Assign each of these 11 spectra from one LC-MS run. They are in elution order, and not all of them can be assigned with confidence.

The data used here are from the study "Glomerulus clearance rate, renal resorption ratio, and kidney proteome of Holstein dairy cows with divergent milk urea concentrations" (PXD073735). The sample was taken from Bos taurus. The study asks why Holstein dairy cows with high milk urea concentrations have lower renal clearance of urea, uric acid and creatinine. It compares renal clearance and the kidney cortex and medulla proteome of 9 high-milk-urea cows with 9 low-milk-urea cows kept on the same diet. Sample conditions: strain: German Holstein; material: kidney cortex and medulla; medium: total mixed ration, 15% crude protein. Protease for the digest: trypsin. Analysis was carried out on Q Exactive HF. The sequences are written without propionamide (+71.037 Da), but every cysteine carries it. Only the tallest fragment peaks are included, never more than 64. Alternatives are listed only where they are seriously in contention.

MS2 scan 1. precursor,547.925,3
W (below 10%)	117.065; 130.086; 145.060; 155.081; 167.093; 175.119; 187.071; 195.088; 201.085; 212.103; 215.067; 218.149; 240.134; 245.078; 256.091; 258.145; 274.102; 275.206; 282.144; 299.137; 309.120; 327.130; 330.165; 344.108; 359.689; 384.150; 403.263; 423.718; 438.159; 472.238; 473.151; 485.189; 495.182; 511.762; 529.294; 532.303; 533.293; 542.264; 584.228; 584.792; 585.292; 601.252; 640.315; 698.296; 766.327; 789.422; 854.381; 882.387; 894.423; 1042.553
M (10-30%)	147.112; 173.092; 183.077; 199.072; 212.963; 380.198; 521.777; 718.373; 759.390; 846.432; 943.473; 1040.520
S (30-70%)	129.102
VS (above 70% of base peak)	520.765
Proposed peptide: none found
Precursor neutral mass: 1640.753 Da

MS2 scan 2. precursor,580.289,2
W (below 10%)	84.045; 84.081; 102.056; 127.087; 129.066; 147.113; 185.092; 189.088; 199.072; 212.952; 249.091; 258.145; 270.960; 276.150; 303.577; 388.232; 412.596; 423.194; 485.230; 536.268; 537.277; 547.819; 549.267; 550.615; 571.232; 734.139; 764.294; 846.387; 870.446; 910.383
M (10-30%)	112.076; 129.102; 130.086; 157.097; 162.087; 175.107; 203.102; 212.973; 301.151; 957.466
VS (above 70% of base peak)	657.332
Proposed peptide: TTSGK[Formyl]PGDNVR 0.40 or something unlisted 0.60
Precursor neutral mass: 1158.563 Da
Annotation: 388.232: y3; 870.446: y8; 957.466: y9; 203.102: b2; 657.332: b7; 185.092: b2-H2O; 485.230: b5-H2O; 175.107: a2; 189.088: internal TS; 301.151: internal SGK[Formyl]

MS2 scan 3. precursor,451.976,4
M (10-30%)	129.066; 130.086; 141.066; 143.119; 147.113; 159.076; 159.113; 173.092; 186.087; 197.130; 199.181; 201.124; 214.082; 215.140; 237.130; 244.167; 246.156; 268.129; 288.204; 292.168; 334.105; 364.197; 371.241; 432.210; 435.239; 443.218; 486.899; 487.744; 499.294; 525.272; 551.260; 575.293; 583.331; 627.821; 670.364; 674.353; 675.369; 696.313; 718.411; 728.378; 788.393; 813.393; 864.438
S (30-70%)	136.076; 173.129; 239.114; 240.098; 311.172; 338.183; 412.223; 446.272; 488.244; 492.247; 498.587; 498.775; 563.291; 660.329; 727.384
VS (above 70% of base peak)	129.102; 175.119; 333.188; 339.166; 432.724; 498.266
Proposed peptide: [Formyl]-NAVHTYVQHGSHLSAR 0.85 or something unlisted 0.15
Precursor neutral mass: 1803.875 Da
Order taken from the database: N1-A2, V3-T5, Y6-V7
Annotation: 175.119: y1; 246.156: y2; 333.188: y3; 446.272: y4; 583.331: y5; 292.168: y5 2+; 670.364: y6; 727.384: y7; 364.197: y7 2+; 864.438: y8; 432.724: y8 2+; 627.821: y11 2+; 214.082: b2; 551.260: b5; 813.393: b7; 487.744: y9-H2O 2+; 488.244: y9-NH3 2+; 696.313: b6-H2O; 186.087: a2; 338.183: internal VHT; 492.247: internal TYVQ; 136.076: imm. Y

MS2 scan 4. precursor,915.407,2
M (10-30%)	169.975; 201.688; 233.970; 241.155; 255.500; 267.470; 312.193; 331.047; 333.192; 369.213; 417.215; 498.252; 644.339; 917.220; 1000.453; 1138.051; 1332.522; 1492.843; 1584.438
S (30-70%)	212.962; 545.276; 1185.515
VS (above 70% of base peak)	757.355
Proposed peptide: [Formyl]-LVAGEM[Oxidation]GQNEPDQGGQR 0.90
Precursor neutral mass: 1828.799 Da
Order taken from the database: L1-V2, G7-Q8, N9-E10, P11-D12, G14-R17
Annotation: 417.215: y4; 545.276: y5; 757.355: y7; 1000.453: y9; 1185.515: y11; 241.155: b2; 312.193: b3; 369.213: b4; 498.252: b5

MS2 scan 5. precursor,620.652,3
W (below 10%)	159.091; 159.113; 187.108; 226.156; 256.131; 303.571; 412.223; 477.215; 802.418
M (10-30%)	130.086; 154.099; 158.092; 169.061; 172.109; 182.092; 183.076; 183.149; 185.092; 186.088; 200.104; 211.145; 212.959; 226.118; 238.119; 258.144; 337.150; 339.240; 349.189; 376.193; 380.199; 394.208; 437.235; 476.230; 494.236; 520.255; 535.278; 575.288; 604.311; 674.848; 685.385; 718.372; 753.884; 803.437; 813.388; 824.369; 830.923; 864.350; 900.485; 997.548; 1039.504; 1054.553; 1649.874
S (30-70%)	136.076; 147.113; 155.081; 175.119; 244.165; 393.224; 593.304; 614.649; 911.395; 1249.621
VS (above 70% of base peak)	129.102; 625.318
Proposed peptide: QAGPASVPLKSEEEFE[Methyl]K 0.30 or QAGPASVPLKSE[Methyl]EEFEK 0.15 or QAGPASVPLKSEE[Methyl]EFEK 0.15 or QAGPASVPLKSEEE[Methyl]FEK 0.15 or something unlisted 0.25
Too few site-determining ions to place the modification firmly.
Precursor neutral mass: 1858.934 Da
Annotation, taking the likeliest candidate: 147.113: y1; 437.235: y3; 824.369: y6; 911.395: y7; 1039.504: y8; 520.255: y8 2+; 1249.621: y10; 625.318: y10 2+; 674.848: y11 2+; 718.372: y12 2+; 753.884: y13 2+; 802.418: y14 2+; 535.278: y14 3+; 830.923: y15 2+; 200.104: b2; 129.102: y1-H2O; 130.086: y1-NH3; 182.092: b2-H2O; 183.076: b2-NH3; 337.150: b4-NH3; 494.236: b6-H2O; 593.304: b7-H2O; 803.437: b9-H2O; 172.109: a2; 614.649: prec-H2O 3+; 155.081: internal GP; 159.113: internal SV-CO; 183.149: internal PL-CO; 187.108: internal SV; 211.145: internal PL; 226.118: internal AGP; 238.119: internal PAS-H2O; 256.131: internal PAS; 258.144: internal ASV; 339.240: internal PLK

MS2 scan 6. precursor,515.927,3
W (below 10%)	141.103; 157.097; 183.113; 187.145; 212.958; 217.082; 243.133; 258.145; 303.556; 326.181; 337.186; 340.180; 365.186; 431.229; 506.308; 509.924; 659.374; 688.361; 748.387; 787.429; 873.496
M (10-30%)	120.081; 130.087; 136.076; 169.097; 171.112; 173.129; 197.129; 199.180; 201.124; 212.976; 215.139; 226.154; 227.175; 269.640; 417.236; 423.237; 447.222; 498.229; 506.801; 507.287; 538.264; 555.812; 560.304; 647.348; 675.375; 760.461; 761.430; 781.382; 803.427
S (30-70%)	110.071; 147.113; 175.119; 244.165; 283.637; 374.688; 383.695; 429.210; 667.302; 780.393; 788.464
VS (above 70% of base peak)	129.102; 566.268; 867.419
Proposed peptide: RE[Methyl]EHLSIEDFTR 0.45 or REE[Methyl]HLSIEDFTR 0.45 or something unlisted 0.10
Too few site-determining ions to place the modification firmly.
Precursor neutral mass: 1544.759 Da
Annotation, taking the likeliest candidate: 175.119: y1; 423.237: y3; 538.264: y4; 667.302: y5; 780.393: y6; 867.419: y7; 429.210: b3; 566.268: b4; 283.637: b4 2+; 340.180: b5 2+; 383.695: b6 2+; 374.688: b6-H2O 2+; 431.229: b7-H2O 2+; 509.924: prec-H2O 3+; 173.129: internal LS-CO; 183.113: internal LS-H2O; 201.124: internal LS; 215.139: internal IE-CO; 243.133: internal IE; 110.071: imm. H; 120.081: imm. F

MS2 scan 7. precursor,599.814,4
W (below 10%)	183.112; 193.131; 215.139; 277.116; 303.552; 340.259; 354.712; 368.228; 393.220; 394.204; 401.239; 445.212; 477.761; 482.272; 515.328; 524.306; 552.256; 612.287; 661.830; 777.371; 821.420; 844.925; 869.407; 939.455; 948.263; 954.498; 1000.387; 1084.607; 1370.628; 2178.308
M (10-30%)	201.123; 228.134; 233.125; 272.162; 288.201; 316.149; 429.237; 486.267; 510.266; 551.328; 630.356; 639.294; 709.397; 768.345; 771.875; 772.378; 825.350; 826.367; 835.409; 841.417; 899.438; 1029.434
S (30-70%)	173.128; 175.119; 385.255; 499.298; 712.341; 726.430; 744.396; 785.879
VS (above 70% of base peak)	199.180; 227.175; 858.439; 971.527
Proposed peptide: TVDLLKGQNHSDDFVQVNPLR selected as M+1 0.99
Precursor neutral mass: 2395.227 Da (M+1 peak)
Order taken from the database: T1-V2, L5-D13
Annotation: 175.119: y1; 288.201: y2; 385.255: y3; 193.131: y3 2+; 499.298: y4; 726.430: y6; 201.123: b2; 316.149: b3; 429.237: b4; 712.341: b13 2+; 785.879: b14 2+; 835.409: b15 2+; 899.438: b16 2+; 368.228: y3-NH3; 482.272: y4-NH3; 709.397: y6-NH3; 183.112: b2-H2O; 524.306: b5-H2O; 777.371: b14-NH3 2+; 173.128: a2; 401.239: a4

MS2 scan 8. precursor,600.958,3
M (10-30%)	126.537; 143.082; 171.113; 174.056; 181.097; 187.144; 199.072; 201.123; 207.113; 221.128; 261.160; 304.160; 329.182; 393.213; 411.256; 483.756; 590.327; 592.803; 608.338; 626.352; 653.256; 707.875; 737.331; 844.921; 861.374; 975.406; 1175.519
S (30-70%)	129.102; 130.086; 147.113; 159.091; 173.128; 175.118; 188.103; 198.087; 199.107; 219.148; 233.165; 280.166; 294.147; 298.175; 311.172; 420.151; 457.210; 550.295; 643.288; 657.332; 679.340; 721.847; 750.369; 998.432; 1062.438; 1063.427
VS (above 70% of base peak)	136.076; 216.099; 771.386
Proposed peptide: NTLPTVISNW[Dioxidation]WYM[Oxidation]K 0.85 or something unlisted 0.15
Precursor neutral mass: 1799.852 Da
Order taken from the database: N1-T2, P4-V6
Annotation: 147.113: y1; 294.147: y2; 457.210: y3; 643.288: y4; 861.374: y5; 975.406: y6; 1062.438: y7; 1175.519: y8; 216.099: b2; 329.182: b3; 626.352: b6; 129.102: y1-H2O; 130.086: y1-NH3; 393.213: y3-CH4SO; 998.432: y7-CH4SO; 198.087: b2-H2O; 199.072: b2-NH3; 311.172: b3-H2O; 608.338: b6-H2O; 188.103: a2; 280.166: internal PTV-H2O; 298.175: internal PTV; 420.151: internal SNW[Dioxidation]; 136.076: imm. Y; 159.091: imm. W

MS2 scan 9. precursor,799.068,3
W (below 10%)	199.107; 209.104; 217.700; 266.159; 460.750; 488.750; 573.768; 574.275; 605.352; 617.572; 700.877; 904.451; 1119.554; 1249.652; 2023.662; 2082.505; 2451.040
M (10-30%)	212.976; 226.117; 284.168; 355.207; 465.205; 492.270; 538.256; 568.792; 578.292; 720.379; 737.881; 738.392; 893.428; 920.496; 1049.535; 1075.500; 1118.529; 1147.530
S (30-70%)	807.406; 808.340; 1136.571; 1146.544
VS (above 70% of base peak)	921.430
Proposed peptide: [Formyl]-AVEHLDDLPGALSELSDLHAHK 0.90
Precursor neutral mass: 2394.182 Da
Order taken from the database: A1-V2, E3-H4, P9-G10, H21-K22
Annotation: 284.168: y2; 355.207: y3; 492.270: y4; 605.352: y5; 720.379: y6; 807.406: y7; 920.496: y8; 460.750: y8 2+; 1049.535: y9; 1136.571: y10; 568.792: y10 2+; 1249.652: y11; 737.881: y14 2+; 199.107: b2; 465.205: b4; 578.292: b5; 808.340: b7; 921.430: b8; 1075.500: b10; 538.256: b10 2+; 1146.544: b11; 573.768: b11 2+; 266.159: y2-H2O; 1119.554: y10-NH3; 209.104: internal HA; 226.117: internal PGA; 574.275: b11 2+ 13C

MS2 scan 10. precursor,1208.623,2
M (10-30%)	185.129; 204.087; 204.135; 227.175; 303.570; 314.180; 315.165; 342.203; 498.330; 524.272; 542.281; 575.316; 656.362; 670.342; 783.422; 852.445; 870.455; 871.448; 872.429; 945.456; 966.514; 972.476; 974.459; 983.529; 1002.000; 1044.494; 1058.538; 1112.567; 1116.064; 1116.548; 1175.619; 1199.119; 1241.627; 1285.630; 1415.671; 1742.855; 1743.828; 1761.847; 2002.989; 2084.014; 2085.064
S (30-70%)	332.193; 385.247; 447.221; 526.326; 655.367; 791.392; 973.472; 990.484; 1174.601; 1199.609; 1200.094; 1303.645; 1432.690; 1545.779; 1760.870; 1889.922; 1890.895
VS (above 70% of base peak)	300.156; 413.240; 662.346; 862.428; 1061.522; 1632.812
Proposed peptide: LADLLEQSLEELAQAESKDQGK selected as M+1 0.99
Precursor neutral mass: 2415.231 Da (M+1 peak)
Order taken from the database: L1-A2, G21-K22
Annotation: 204.135: y2; 332.193: y3; 447.221: y4; 575.316: y5; 662.346: y6; 791.392: y7; 862.428: y8; 990.484: y9; 1061.522: y10; 1174.601: y11; 1303.645: y12; 1432.690: y13; 1545.779: y14; 1632.812: y15; 1760.870: y16; 1889.922: y17; 945.456: y17 2+; 2002.989: y18; 1002.000: y18 2+; 1058.538: y19 2+; 1116.064: y20 2+; 185.129: b2; 300.156: b3; 413.240: b4; 526.326: b5; 655.367: b6; 783.422: b7; 870.455: b8; 983.529: b9; 1241.627: b11; 2084.014: b19; 314.180: y3-H2O; 315.165: y3-NH3; 972.476: y9-H2O; 973.472: y9-NH3; 1044.494: y10-NH3; 1285.630: y12-H2O; 1415.671: y13-NH3; 1742.855: y16-H2O; 1743.828: y16-NH3; 872.429: y16-NH3 2+; 852.445: b8-H2O; 966.514: b9-NH3; 385.247: a4; 498.330: a5; 1199.119: prec-H2O 2+; 1199.609: prec-NH3 2+; 227.175: internal LL; 342.203: internal DLL

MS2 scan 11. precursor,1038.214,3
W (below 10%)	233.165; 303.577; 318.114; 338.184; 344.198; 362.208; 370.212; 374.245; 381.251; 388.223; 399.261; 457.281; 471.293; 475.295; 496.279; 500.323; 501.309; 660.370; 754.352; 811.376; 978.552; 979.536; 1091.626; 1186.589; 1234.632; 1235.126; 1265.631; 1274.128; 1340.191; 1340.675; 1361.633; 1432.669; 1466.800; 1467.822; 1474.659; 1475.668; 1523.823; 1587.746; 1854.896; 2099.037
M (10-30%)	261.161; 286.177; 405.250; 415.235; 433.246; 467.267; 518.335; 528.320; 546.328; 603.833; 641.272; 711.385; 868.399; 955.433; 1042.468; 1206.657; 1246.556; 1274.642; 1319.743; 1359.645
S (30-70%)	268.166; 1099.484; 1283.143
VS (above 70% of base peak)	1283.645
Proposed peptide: ATLFLPPGSKPFPGILDLFGSSGGLCEYR selected as M+2 0.99
Precursor neutral mass: 3111.620 Da (M+2 peak)
Order taken from the database: A1-L3, P7-K10, P11-F12, P13-I15, C26-E27, Y28-R29
Annotation: 338.184: y2; 641.272: y4; 754.352: y5; 811.376: y6; 868.399: y7; 955.433: y8; 1042.468: y9; 1099.484: y10; 1246.556: y11; 1359.645: y12; 1474.659: y13; 1587.746: y14; 1854.896: y17; 2099.037: y19; 1234.632: y23 2+; 1283.143: y24 2+; 286.177: b3; 433.246: b4; 546.328: b5; 1274.128: y24-H2O 2+; 1274.642: y24-NH3 2+; 268.166: b3-H2O; 415.235: b4-H2O; 528.320: b5-H2O; 1091.626: b11-H2O; 405.250: a4; 518.335: a5; 233.165: internal LF-CO; 261.161: internal LF; 344.198: internal TLF-H2O; 362.208: internal TLF; 374.245: internal LFL; 381.251: internal PGIL; 475.295: internal TLFL; 496.279: internal PGILD; 1235.126: y23 2+ 13C; 1283.645: y24 2+ 13C; 1475.668: y13 13C